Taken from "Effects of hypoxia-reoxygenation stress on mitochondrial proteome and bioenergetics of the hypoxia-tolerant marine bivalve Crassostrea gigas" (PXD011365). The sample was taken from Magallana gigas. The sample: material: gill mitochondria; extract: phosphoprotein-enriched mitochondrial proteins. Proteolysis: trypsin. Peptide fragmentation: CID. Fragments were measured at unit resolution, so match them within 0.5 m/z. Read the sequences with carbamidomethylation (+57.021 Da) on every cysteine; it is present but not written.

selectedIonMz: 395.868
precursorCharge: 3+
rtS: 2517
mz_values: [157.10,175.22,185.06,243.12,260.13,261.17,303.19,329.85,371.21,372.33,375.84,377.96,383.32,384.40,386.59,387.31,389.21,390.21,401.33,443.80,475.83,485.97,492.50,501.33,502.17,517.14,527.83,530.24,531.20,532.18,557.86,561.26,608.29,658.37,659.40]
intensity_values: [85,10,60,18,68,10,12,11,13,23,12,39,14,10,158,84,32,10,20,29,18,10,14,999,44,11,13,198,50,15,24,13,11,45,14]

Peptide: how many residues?
11 residues in total.

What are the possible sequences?
- AIDDYPHAVGK [near certain]

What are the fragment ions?
157.10 a(2) | 185.06 b(2) | 372.33 y(10)(3+) | 386.59 y(7)(2+) | 387.31 a(4) | 443.80 y(8)(2+) | 501.33 y(9)(2+) | 557.86 y(10)(2+)